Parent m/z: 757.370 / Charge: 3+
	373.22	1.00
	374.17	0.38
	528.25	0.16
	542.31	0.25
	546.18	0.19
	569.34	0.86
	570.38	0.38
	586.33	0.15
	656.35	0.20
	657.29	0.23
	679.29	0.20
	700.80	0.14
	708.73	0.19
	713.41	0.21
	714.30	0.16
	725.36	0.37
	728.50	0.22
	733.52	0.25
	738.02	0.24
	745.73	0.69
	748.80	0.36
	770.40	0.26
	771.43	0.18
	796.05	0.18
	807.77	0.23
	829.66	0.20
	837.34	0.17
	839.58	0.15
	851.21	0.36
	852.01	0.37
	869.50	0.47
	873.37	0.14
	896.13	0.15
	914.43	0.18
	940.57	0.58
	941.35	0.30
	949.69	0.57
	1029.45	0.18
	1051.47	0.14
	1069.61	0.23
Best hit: [TMT6plex]-S[Phospho]MEVLSITDAGSGGSPVPTR [fairly high]; else [TMT6plex]-SMEVLS[Phospho]ITDAGSGGSPVPTR [very low]
The peaks do not settle the modification site.
Modifications: a TMT 6/10/11-plex tag on the N-terminus and phosphorylation on S1 | Formula: C89[13C]4H158N24[15N]O36PS | Cleavages seen: 10 of 19 | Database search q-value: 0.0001 | Species: Mus musculus | Measured neutral mass: 2269.088 Da | Order taken from the database: S1-M2, V4-L5, S6-I7, T8-A10, G11-S12, P16-V17, P18-R20
What each peak is (best match): 373.22 -> y3, 528.25 -> b2, 569.34 -> y5, 570.38 -> y5 M+1, 656.35 -> y6, 657.29 -> b3, 679.29 -> b10²⁺, 713.41 -> y7, 770.40 -> y8, 807.77 -> y17²⁺ or b14²⁺, 851.21 -> b15²⁺ or b16-H3PO4²⁺, 869.50 -> b5, 914.43 -> y10, 940.57 -> b17-H2O²⁺, 949.69 -> b17²⁺, 1051.47 -> b7-H2O, 1069.61 -> b7

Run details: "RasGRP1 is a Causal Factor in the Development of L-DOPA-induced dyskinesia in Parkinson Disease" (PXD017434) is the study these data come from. The biological material was derived from Mus musculus. The proteins had been digested by trypsin. Instrument = Orbitrap Fusion; fragmentation = CID. Fragment m/z values are accurate only to about 0.5.